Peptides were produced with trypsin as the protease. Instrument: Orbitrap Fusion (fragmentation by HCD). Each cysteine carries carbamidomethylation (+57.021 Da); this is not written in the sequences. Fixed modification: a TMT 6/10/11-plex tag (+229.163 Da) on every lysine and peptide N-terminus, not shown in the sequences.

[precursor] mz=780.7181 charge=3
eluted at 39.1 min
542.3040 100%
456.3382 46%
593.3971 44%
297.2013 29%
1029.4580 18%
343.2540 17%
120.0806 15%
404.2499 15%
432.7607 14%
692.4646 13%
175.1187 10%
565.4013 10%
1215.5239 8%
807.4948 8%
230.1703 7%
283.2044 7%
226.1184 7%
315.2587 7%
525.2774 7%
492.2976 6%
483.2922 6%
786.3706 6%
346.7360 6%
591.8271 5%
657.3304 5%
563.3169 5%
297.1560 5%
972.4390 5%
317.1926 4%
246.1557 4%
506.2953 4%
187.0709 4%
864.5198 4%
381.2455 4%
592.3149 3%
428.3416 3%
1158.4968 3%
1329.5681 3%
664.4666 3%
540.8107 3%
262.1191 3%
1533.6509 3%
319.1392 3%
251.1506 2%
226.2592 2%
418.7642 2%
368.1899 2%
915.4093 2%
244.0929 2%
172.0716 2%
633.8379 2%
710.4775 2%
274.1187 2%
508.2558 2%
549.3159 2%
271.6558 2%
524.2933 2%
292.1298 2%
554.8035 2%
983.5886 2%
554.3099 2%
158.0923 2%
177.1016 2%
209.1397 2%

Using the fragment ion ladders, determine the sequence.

Precursor neutral mass is 2339.132 Da (m/z 780.7181, charge state 3+).

y ions, from the C-terminus, starting at water plus a proton (19.018):
y1 175.1187: +156.1009 = R
y2 246.1557: +71.0370 = A
y3 317.1926: +71.0369 = A
y5 542.3040: +225.1114 = a mass that would fit P + Q
y6 657.3304: +115.0264 = D
y7 786.3706: +129.0402 = E
y8 915.4093: +129.0387 = E
y9 972.4390: +57.0297 = G
y10 1029.4580: +57.0190 = G
y11 1158.4968: +129.0388 = E
y12 1215.5239: +57.0271 = G
y13 1329.5681: +114.0442 = N
y15 1533.6509: +204.0828 = a mass that would fit F + G
Delta (MH+ - last y): 806.49 = a gap, not read here

The b ions, taken from the N-terminus, build up from a proton (1.007):
b1 343.2540: +342.2467 = L/I with the terminal +229.16
b2 456.3382: +113.0842 = L/I
b3 593.3971: +137.0589 = H
b4 692.4646: +99.0675 = V
b5 807.4948: +115.0302 = tentatively D
b6 864.5198: +57.0250 = G

Joining the ladders at b 864.5198 and y 1329.5681: 147.06 = F

Combined: LLHV<gap 115.0302>GFNGEGGEED<gap 225.1114>AAR. These steps give only the mass of each gap. L = Leu or Ile.

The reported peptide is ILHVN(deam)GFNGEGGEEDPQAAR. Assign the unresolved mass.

N(deam) weighs 115.027, for the gap of 115.0302.
PQ weighs 225.111, for the gap of 225.1114.
Whole peptide: calculated 2339.134 Da, measured 2339.132.

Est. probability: 0.99
What each peak is: 120.0806 immonium F, 158.0923 y1-NH3+, 172.0716 internal NG, 175.1187 y1+, 187.0709 internal GE, 226.1184 internal PQ, 230.1703 tag ion, 244.0929 internal GEG, 246.1557 y2+, 251.1506 internal LH, 262.1191 internal FN, 271.6558 y5++, 297.1560 internal PQA, 297.2013 b3++, 315.2587 a1+, 317.1926 y3+, 319.1392 internal GFN, 343.2540 b1+, 346.7360 b4++, 368.1899 internal PQAA, 404.2499 b5++, 428.3416 a2+, 432.7607 b6++, 456.3382 b2+, 506.2953 b7++, 525.2774 y5-NH3+, 542.3040 y5+, 554.3099 b8-H2O++, 554.8035 b8-NH3++, 563.3169 b8++, 565.4013 a3+, 591.8271 b9++, 593.3971 b3+, 657.3304 y6+, 664.4666 a4+, 692.4646 b4+, 786.3706 y7+, 807.4948 b5+, 864.5198 b6+, 915.4093 y8+, 972.4390 y9+, 1029.4580 y10+, 1158.4968 y11+, 1215.5239 y12+, 1329.5681 y13+, 1533.6509 y15+